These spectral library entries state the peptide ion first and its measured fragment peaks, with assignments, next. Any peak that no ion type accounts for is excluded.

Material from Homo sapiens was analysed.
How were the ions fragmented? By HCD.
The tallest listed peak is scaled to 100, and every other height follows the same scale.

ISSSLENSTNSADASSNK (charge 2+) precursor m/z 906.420
129.102 17 y1-H2O
147.113 10 y1
173.128 18 a2
201.123 29 b2
243.134 19 internal-LE
244.091 20 internal-EN
261.156 12 y2
270.145 31 b3-H2O
347.194 6 a4
348.186 22 y3
357.176 52 b4-H2O
375.186 29 b4
417.197 6 internal-SSLE
435.220 48 y4
506.256 42 y5
599.302 6 b6-H2O
621.286 31 y6
692.320 24 y7
779.348 34 y8
893.397 41 y9
976.438 21 y10-H2O
994.444 50 y10
1081.472 61 y11
1177.497 6 y12-H2O
1178.491 18 y12-NH3
1195.519 100 y12
1306.560 24 b13
1307.535 27 y13-NH3
1324.557 75 y13
1437.640 11 y14
Estimated confidence: near certain, 99%

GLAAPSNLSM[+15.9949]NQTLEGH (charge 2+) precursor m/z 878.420
143.118 9 a2
156.077 17 y1
171.113 33 b2
213.098 19 y2
242.150 100 b3
285.192 18 a4
313.187 20 b4
342.140 17 y3
556.273 9 y5
722.330 57 y13++
757.851 18 y14++
758.351 19 y14++ M+1
945.411 9 y8
968.446 8 y9-CH4SO
1032.446 40 y9
1145.523 7 y10
1379.649 21 y13-CH4SO
1443.642 47 y13
Estimated confidence: near certain, 99%

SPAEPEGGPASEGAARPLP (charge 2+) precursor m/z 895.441
116.070 4 y1
141.101 4 internal-PA-CO
157.097 21 a2
169.097 11 internal-PA
185.092 33 b2
211.144 8 y2-H2O
227.101 12 internal-EP
238.118 21 b3-H2O
256.129 53 b3
298.140 15 internal-PAE
341.144 8 internal-PEGG
357.176 23 a4
367.161 9 b4-H2O
385.171 65 b4
553.343 8 y5
645.824 11 y14-H2O++
681.406 16 y7
694.344 4 y15-H2O++
703.356 68 y15++
725.308 4 b8
810.443 8 y8
851.918 4 y18++
897.476 12 y9
1065.574 24 y11
1122.599 15 y12
1179.615 27 y13
1405.707 100 y15
1605.786 4 y17
Estimated confidence: near certain, 99%